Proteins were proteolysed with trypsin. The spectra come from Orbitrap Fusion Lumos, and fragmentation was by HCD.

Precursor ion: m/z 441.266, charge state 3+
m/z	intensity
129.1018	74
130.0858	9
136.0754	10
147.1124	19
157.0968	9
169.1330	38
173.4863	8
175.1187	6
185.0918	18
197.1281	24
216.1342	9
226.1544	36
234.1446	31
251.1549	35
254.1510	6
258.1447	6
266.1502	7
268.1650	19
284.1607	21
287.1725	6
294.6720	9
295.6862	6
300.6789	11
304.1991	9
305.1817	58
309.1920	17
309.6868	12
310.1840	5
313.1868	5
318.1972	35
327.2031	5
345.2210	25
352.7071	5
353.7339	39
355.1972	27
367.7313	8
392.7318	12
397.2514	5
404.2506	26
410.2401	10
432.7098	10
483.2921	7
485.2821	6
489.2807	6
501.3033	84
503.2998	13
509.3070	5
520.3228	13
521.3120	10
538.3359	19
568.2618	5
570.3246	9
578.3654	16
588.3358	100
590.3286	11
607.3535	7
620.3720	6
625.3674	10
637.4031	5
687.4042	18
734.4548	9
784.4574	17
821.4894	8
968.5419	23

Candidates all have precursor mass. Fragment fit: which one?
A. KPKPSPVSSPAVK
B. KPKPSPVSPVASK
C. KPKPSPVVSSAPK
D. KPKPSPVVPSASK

B, KPKPSPVSPVASK. Matched b and y ions: 16 for A, 19 for B, 12 for C and 15 for D.

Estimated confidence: 99%
What each peak is:
  129.1018 y1-H2O
  130.0858 y1-NH3
  147.1124 y1
  157.0968 internal PS-CO
  169.1330 internal PV-CO
  185.0918 internal PS
  197.1281 internal PV
  216.1342 y2-H2O
  226.1544 b2
  234.1446 y2
  251.1549 y5 2+
  258.1447 internal VAS
  266.1502 internal SPV-H2O
  268.1650 internal PVA
  284.1607 internal SPV
  287.1725 y3-H2O
  294.6720 y6 2+
  305.1817 y3
  309.1920 b6-H2O 2+
  309.6868 b6-NH3 2+
  313.1868 internal KPS
  318.1972 b6 2+
  355.1972 internal SPVA
  367.7313 b7 2+
  392.7318 y8 2+
  404.2506 y4
  410.2401 internal PKPS
  483.2921 y5-H2O
  501.3033 y5
  509.3070 b10 2+
  520.3228 b5-H2O
  521.3120 b5-NH3
  538.3359 b5
  570.3246 y6-H2O
  588.3358 y6
  687.4042 y7
  734.4548 b7
  784.4574 y8
  821.4894 b8
  968.5419 y10